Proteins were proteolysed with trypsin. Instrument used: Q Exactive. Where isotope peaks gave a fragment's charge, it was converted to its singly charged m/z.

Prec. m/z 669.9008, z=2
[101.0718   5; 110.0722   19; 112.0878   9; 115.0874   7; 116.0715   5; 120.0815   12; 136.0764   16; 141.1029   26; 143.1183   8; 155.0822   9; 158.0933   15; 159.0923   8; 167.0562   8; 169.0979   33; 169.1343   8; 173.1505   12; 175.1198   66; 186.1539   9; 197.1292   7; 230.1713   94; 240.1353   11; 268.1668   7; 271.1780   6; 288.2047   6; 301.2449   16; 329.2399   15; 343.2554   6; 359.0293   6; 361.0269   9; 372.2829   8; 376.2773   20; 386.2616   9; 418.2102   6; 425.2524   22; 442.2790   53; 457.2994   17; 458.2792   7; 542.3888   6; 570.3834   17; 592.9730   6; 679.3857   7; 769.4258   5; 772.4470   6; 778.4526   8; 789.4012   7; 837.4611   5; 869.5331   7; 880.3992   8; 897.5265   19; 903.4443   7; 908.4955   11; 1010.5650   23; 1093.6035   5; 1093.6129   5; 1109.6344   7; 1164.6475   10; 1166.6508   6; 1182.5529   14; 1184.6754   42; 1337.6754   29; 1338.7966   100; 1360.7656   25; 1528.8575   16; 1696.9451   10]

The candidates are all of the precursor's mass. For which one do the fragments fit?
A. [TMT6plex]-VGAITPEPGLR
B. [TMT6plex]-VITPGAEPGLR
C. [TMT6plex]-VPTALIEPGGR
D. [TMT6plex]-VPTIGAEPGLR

Best fit: A
In terms of matched b and y ions, the counts are 10 for A, 6 for B, 3 for C and 6 for D.

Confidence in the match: confident, 99%
Assignments:
175.12: y1
288.20: y2
442.28: y4
769.43: y7
1010.57: y10
329.24: b1
386.26: b2
457.30: b3
570.38: b4
897.53: b7
158.09: y1-NH3
271.18: y2-NH3
425.25: y4-NH3
301.24: a1
542.39: a4
869.53: a7
1338.80: p
268.17: int. PGL
112.09: imm(R-NH3)
230.17: tag ion